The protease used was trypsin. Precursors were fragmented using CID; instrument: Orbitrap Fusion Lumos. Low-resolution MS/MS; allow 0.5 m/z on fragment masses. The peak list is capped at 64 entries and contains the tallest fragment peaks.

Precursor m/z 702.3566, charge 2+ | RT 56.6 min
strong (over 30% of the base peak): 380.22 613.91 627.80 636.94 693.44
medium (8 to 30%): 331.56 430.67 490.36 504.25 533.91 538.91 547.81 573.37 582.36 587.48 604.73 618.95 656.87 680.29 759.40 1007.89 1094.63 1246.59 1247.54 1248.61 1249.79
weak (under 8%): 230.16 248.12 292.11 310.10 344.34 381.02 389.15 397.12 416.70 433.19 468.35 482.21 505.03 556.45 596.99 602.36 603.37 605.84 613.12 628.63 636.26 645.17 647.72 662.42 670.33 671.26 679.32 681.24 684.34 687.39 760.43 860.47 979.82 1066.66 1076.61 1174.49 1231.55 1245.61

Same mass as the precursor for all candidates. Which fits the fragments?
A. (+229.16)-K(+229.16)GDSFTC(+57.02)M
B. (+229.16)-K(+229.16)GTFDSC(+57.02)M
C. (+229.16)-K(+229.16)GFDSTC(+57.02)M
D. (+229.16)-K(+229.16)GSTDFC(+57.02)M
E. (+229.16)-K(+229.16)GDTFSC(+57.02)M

E. Match counts for b and y ions: 8 for A, 9 for B, 7 for C, 7 for D and 12 for E.

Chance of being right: 99%
Interpreted peaks: 292.11 [y2-18], 310.10 [y2], 397.12 [y3], 504.25 [b5^2+], 547.81 [b6^2+], 587.48 [b1], 627.80 [b7^2+], 645.17 [y5], 693.44 [p-18^2+], 759.40 [b3], 860.47 [b4], 1066.66 [a6], 1076.61 [b6-18], 1094.63 [b6]